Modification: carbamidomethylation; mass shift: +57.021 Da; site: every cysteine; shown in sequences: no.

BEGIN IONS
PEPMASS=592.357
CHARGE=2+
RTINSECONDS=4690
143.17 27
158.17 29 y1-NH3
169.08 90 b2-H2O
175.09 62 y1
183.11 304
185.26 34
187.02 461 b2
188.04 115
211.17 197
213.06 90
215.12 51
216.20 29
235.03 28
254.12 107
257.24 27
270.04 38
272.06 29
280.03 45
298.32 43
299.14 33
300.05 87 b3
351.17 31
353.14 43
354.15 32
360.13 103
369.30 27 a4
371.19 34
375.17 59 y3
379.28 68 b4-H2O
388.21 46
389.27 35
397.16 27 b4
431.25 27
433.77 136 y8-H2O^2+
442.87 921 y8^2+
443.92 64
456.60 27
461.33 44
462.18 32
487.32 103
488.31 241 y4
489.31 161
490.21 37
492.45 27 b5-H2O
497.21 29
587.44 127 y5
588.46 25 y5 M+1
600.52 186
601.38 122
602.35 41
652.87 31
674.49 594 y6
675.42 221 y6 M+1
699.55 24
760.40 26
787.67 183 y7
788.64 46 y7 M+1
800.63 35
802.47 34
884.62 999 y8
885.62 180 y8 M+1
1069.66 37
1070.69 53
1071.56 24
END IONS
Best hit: EGIPLSVISLR
Match confidence: 0.99
Other candidates: none in contention
Intensity explained: 63% | Backbone bonds with an ion: 8 of 10 | Observed mass: 1182.699 Da | Order taken from the database: E1-G2, S9-L10

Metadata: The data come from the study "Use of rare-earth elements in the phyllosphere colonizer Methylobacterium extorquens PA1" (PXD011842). The sample was taken from Methylorubrum extorquens PA1. The sample: strain: PA1; material: bacterial cells. The peptides result from digestion with trypsin. Setup: Orbitrap Fusion, HCD. Fragment tolerance: 0.5 m/z.